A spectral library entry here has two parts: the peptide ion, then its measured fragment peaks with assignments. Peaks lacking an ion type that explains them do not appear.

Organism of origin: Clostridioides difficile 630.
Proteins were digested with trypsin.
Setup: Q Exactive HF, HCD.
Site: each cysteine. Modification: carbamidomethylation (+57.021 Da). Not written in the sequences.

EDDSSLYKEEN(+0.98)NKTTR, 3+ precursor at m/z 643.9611
102.055	24	a1+
136.076	57	Y immonium
227.066	27	b2-H2O+
292.167	25	internal YK
310.180	100	y5++
342.095	19	b3-H2O+
367.691	17	y6++
377.214	32	y3+
432.209	22	y7++
560.781	47	y9++
619.352	72	y5+
642.316	63	y10++
734.380	86	y6+
742.375	19	y12++
843.411	22	y14++
863.417	24	y7+
992.463	81	y8+
1120.539	18	y9+
Confidence: high

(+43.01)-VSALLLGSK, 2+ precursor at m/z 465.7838
115.087	100	a1+
129.103	12	y1-H2O+
130.087	4	y1-NH3+
143.082	36	b1+
147.113	12	y1+
159.077	2	internal SA
185.129	3	internal AL
199.181	4	internal LL-CO
212.103	23	b2-H2O+
227.176	8	internal LL
230.114	10	b2+
234.145	11	y2+
272.159	21	internal SAL
273.157	4	a3+
283.140	23	b3-H2O+
291.167	36	y3+
298.213	3	internal ALL
301.150	10	b3+
385.246	13	internal SALL
386.244	3	y4-H2O+
404.251	34	y4+
414.235	8	b4+
517.335	34	y5+
630.419	35	y6+
701.455	31	y7+
770.472	5	y8-H2O+
788.487	83	y8+
Confidence: fairly high